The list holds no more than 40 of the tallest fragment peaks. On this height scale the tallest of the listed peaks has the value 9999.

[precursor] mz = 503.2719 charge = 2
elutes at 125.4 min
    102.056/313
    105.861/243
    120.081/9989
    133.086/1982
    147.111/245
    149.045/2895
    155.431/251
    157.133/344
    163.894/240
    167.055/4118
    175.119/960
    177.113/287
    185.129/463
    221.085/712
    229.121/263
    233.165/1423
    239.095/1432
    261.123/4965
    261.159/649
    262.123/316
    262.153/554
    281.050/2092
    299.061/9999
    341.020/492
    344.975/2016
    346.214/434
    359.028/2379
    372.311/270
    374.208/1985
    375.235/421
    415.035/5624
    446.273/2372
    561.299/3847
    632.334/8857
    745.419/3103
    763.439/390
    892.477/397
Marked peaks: 175.12 -> y1 +R; 262.15 -> y2 +S; 375.24 -> y3 +L; 446.27 -> y4 +A; 561.30 -> y5 +D; 632.33 -> y6 +A; 745.42 -> y7 +L; 261.12 -> b2 +[+42.0106]-AF; 374.21 -> b3 +L; 346.21 -> a3; 157.13 -> int. LA-CO; 185.13 -> int. LA; 233.17 -> int. FL-CO; 261.16 -> int. FL; 120.08 -> F immonium
Best hit: [+42.0106]-AFLADALSR
ID confidence: 0.99
Modifications: acetylation on the N-terminus | Theoretical neutral mass: 1004.5291 Da | Precursor error: +0.2 ppm | Share of listed intensity explained: 52% | Backbone bonds with an ion: 7 of 8 | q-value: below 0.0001 | Observed mass: 1004.529 Da | Residues the ladder does not order: A1-F2

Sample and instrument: Proteolysis: trypsin. Which instrument and fragmentation? Orbitrap Exploris 480 and HCD.